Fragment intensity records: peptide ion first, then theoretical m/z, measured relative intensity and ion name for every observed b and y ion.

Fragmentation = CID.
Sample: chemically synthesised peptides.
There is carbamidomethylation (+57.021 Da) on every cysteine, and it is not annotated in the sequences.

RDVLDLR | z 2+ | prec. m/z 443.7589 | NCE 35
```text
175.119 (2) y(1)
272.135 (1) b(2)
288.203 (89) y(2)
300.161 (1) b(5)^2+
356.703 (1) b(6)^2+
371.204 (1) b(3)
403.230 (1) y(3)
484.288 (1) b(4)
516.314 (1) y(4)
599.315 (100) b(5)
615.382 (1) y(5)
712.399 (1) b(6)
730.409 (1) y(6)
```

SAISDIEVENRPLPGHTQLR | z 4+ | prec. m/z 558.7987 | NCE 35
```text
159.076 (3) b(2)
175.119 (2) y(1)
259.158 (1) y(4)^2+
270.152 (1) y(7)^3+
272.160 (28) b(3)
288.203 (2) y(2)
327.688 (1) y(5)^2+
340.198 (1) y(9)^3+
356.198 (1) y(6)^2+
359.193 (10) b(4)
392.232 (1) y(10)^3+
404.725 (5) y(7)^2+
416.262 (4) y(3)
430.246 (12) y(11)^3+
461.267 (1) y(8)^2+
473.260 (10) y(12)^3+
474.219 (13) b(5)
506.283 (14) y(13)^3+
509.793 (9) y(9)^2+
517.309 (2) y(4)
549.297 (26) y(14)^3+
572.629 (1) b(16)^3+
587.304 (100) b(6)
606.311 (1) b(17)^3+
607.804 (5) b(11)^2+
644.865 (4) y(11)^2+
648.997 (29) b(18)^3+
654.345 (3) y(17)^3+
686.692 (20) b(19)^3+
692.039 (7) y(18)^3+
709.387 (5) y(12)^2+
711.390 (1) y(6)
715.719 (4) y(19)^3+
716.346 (13) b(7)
758.921 (9) y(13)^2+
761.399 (1) b(14)^2+
789.910 (1) b(15)^2+
808.442 (3) y(7)
815.415 (2) b(8)
823.442 (4) y(14)^2+
858.439 (1) b(16)^2+
879.984 (1) y(15)^2+
908.963 (1) b(17)^2+
921.526 (1) y(8)
937.498 (2) y(16)^2+
944.457 (1) b(9)
972.992 (1) b(18)^2+
981.014 (1) y(17)^2+
1018.579 (1) y(9)
1029.534 (1) b(19)^2+
1058.500 (1) b(10)
1214.601 (1) b(11)
```

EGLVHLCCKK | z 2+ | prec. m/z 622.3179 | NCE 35
```text
187.071 (3) b(2)
268.645 (1) b(5)^2+
275.208 (4) y(2)
300.155 (18) b(3)
325.187 (1) b(6)^2+
399.224 (4) b(4)
405.202 (1) b(7)^2+
423.210 (39) y(6)^2+
435.238 (12) y(3)
472.744 (36) y(7)^2+
529.286 (15) y(8)^2+
536.283 (20) b(5)
549.265 (20) b(9)^2+
557.797 (41) y(9)^2+
595.269 (47) y(4)
649.367 (21) b(6)
708.353 (60) y(5)
809.397 (12) b(7)
845.412 (100) y(6)
944.480 (16) y(7)
969.428 (12) b(8)
1057.565 (1) y(8)
1097.523 (24) b(9)
1114.586 (1) y(9)
```

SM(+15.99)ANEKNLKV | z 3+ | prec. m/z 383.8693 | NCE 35
```text
118.086 (3) y(1)
180.136 (1) y(3)^2+
235.075 (11) b(2)
237.158 (1) y(4)^2+
246.181 (2) y(2)
301.205 (3) y(5)^2+
306.112 (16) b(3)
339.150 (5) b(6)^2+
359.265 (2) y(3)
365.727 (6) y(6)^2+
396.171 (1) b(7)^2+
420.155 (1) b(4)
422.748 (6) y(7)^2+
452.713 (1) b(8)^2+
458.267 (100) y(8)^2+
473.308 (8) y(4)
516.761 (5) b(9)^2+
531.784 (14) y(9)^2+
549.197 (3) b(5)
601.403 (1) y(5)
677.292 (1) b(6)
730.446 (1) y(6)
791.335 (1) b(7)
844.489 (1) y(7)
904.419 (4) b(8)
```

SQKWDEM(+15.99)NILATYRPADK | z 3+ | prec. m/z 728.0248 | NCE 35
```text
215.618 (1) y(4)^2+
216.098 (4) b(2)
262.140 (2) y(2)
293.669 (1) y(5)^2+
323.153 (1) b(5)^2+
333.177 (1) y(3)
344.193 (5) b(3)
375.201 (3) y(6)^2+
425.725 (4) y(7)^2+
430.230 (9) y(4)
461.192 (10) b(7)^2+
461.243 (10) y(8)^2+
517.785 (8) y(9)^2+
518.214 (20) b(8)^2+
530.272 (10) b(4)
574.756 (15) b(9)^2+
586.331 (10) y(5)
631.298 (12) b(10)^2+
631.349 (12) y(11)^2+
645.299 (19) b(5)
704.866 (23) y(12)^2+
717.340 (19) b(12)^2+
749.394 (15) y(6)
774.342 (6) b(6)
798.872 (4) b(13)^2+
826.901 (37) y(14)^2+
850.442 (31) y(7)
919.941 (100) y(15)^2+
921.377 (74) b(7)
921.479 (74) y(8)
925.449 (4) b(15)^2+
960.967 (5) b(16)^2+
983.988 (54) y(16)^2+
1018.481 (26) b(17)^2+
1034.563 (30) y(9)
1035.420 (26) b(8)
1147.647 (1) y(10)
1148.504 (8) b(9)
1261.588 (3) b(10)
1261.690 (3) y(11)
1332.625 (2) b(11)
1408.725 (1) y(12)
1433.673 (1) b(12)
1537.768 (1) y(13)
1596.736 (1) b(13)
```